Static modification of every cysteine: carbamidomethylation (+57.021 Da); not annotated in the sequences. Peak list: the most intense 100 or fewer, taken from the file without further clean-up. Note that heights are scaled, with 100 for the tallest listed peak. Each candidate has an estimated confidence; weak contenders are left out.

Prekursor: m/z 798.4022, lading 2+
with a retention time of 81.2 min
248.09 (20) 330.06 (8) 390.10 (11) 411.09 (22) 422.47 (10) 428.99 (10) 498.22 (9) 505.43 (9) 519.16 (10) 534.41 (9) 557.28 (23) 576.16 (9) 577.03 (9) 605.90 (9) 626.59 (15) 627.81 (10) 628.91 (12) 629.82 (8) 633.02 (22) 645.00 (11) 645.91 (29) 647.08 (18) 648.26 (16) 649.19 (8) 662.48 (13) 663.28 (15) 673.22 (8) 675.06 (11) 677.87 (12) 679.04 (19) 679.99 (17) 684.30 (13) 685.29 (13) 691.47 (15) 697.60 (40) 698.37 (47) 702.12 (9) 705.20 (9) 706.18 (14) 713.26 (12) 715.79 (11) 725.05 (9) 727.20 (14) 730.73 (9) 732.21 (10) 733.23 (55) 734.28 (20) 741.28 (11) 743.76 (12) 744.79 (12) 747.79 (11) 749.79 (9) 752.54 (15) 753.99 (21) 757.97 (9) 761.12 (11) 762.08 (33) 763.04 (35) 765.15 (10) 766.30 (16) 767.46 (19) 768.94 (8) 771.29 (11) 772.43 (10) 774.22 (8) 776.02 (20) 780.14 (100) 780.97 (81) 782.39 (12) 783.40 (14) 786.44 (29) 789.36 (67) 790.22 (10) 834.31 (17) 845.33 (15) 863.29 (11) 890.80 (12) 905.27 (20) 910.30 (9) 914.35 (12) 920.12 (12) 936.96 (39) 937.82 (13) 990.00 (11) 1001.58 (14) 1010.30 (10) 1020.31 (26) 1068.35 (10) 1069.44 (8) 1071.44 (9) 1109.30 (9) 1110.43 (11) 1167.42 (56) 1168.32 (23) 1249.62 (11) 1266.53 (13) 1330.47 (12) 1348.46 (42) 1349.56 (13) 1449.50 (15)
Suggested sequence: DLTVFDATCP[Oxidation]LVTK [70%]
Measured neutral mass: 1594.790 Da
Ions assigned:
ion	m/z
y2	248.09
b4-H2O	411.09
b4	428.99
b5	576.16
b6-H2O	673.22
y12 2+	684.30
y6	733.23
y6 isotope	734.28
b7	762.08
p-H2O 2+	789.36
y7	834.31
b8-H2O	845.33
b8	863.29
y8	905.27
y9	1020.31
y10	1167.42
y10 isotope	1168.32
y11	1266.53
b12-H2O	1330.47
b12	1348.46
b13	1449.50

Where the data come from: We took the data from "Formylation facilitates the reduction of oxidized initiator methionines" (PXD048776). The biological source of the sample is Escherichia coli. The sample: method: C18 nanoLC, Orbitrap Fusion Lumos, positive mode, DDA CID. The peptides result from digestion with trypsin. Fragmentation was done with CID. Fragment masses are of low resolution, good to about 0.5 m/z.